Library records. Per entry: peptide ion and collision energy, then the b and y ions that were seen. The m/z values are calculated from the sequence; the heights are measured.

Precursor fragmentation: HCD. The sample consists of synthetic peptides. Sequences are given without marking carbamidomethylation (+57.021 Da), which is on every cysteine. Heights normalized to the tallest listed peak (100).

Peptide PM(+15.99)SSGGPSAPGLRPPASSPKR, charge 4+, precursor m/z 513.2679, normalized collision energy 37
{175.1190, 13} (y1)
{245.0954, 6} (b2)
{332.1275, 3} (b3)
{400.2667, 4} (y3)
{419.1595, 2} (b4)
{420.2403, 4} (y8(2+))
{421.5825, 25} (y12(3+))
{476.1810, 2} (b5)
{487.2987, 2} (y4)
{498.2909, 2} (y9(2+))
{533.2025, 17} (b6)
{554.8329, 3} (y10(2+))
{574.3307, 6} (y5)
{583.3436, 28} (y11(2+))
{631.8701, 100} (y12(2+))
{645.3679, 1} (y6)
{667.3886, 10} (y13(2+))
{710.9046, 12} (y14(2+))
{717.2872, 3} (b8)
{742.4206, 1} (y7)
{759.4310, 2} (y15(2+))
{816.4525, 2} (y17(2+))
{839.4734, 12} (y8)

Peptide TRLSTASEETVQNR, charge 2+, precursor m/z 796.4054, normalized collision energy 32
{175.1190, 58} (y1)
{258.1561, 40} (b2)
{289.1619, 15} (y2)
{417.2205, 24} (y3)
{617.3365, 52} (y5)
{746.3792, 72} (y6)
{846.4316, 38} (b8)
{875.4218, 26} (y7)
{962.4537, 49} (y8)
{975.4742, 42} (b9)
{1033.4908, 43} (y9)
{1076.5219, 25} (b10)
{1134.5386, 42} (y10)
{1175.5902, 41} (b11)
{1221.5706, 59} (y11)
{1303.6488, 22} (b12)
{1334.6547, 100} (y12)
{1417.6918, 45} (b13)

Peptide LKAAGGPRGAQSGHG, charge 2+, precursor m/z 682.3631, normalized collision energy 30
{213.0982, 55} (y2)
{242.1863, 27} (b2)
{270.1197, 17} (y3)
{357.1517, 23} (y4)
{526.2550, 20} (y12(2+))
{561.7736, 92} (y13(2+))
{625.8210, 38} (y14(2+))
{644.8471, 100} (b14(2+))
{980.4656, 33} (y11)
{1007.5745, 24} (b11)
{1051.5028, 33} (y12)
{1122.5399, 72} (y13)
{1151.6279, 32} (b13)

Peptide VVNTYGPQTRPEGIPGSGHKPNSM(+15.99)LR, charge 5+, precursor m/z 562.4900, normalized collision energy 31
{175.1190, 8} (y1)
{199.1441, 30} (b2)
{313.1870, 11} (b3)
{367.1867, 8} (y6(2+))
{414.2347, 7} (b4)
{431.2342, 7} (y7(2+))
{432.8874, 100} (y12(3+))
{499.7636, 6} (y8(2+))
{522.2704, 4} (y4)
{528.2744, 6} (y9(2+))
{558.7935, 4} (b10(2+))
{571.7904, 13} (y10(2+))
{600.3011, 26} (y11(2+))
{616.9881, 3} (y17(3+))
{648.8275, 85} (y12(2+))
{693.3569, 8} (y19(3+))
{700.3519, 8} (b13(2+))
{725.7078, 15} (y20(3+))
{733.3661, 47} (y6)
{744.7149, 68} (y21(3+))
{799.0693, 39} (y22(3+))
{832.7520, 7} (y23(3+))
{861.4611, 7} (y7)